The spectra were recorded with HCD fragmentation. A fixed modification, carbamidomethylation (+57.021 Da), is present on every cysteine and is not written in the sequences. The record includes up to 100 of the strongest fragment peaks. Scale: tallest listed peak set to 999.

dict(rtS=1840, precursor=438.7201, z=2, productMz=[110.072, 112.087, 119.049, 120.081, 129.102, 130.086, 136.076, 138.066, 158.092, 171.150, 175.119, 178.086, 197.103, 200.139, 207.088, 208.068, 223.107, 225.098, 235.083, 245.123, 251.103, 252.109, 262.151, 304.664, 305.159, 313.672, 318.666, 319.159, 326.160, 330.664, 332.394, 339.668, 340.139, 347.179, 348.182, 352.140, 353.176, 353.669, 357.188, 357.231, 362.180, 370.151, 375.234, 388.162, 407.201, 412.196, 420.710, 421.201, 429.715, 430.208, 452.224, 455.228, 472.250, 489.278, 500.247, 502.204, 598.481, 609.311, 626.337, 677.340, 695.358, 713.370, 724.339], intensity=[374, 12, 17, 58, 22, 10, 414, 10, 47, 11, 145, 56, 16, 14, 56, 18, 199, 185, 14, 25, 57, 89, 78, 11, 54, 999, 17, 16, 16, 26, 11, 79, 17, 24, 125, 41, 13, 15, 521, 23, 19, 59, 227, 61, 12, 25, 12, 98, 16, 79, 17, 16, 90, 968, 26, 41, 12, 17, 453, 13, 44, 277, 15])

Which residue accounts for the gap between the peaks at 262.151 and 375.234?
The residue mass of leucine or isoleucine (L/I) is 113.084, which matches the gap of 113.083.

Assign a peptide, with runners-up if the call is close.
YSHNLSR
Certainty: firm, 99%

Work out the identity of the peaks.
y1	175.119
y2	262.151
y3	375.234
y4	489.278
y5	626.337
y5²⁺	313.672
y6	713.370
y6²⁺	357.188
b2	251.103
b3	388.162
b4	502.204
y1-NH3	158.092
y2-NH3	245.123
y4-NH3	472.250
y5-NH3	609.311
y5-H2O²⁺	304.664
y5-NH3²⁺	305.159
y6-H2O	695.358
y6-H2O²⁺	348.182
b3-H2O	370.151
a2	223.107
p-H2O²⁺	429.715
p-NH3²⁺	430.208
internal-SH-CO	197.103
internal-SH-H2O	207.088
internal-SH	225.098
internal-HN	252.109
internal-SHNL	452.224
imm. H	110.072
imm. R-NH3	112.087
imm. Y	136.076

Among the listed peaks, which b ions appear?
b2, b3 and b4.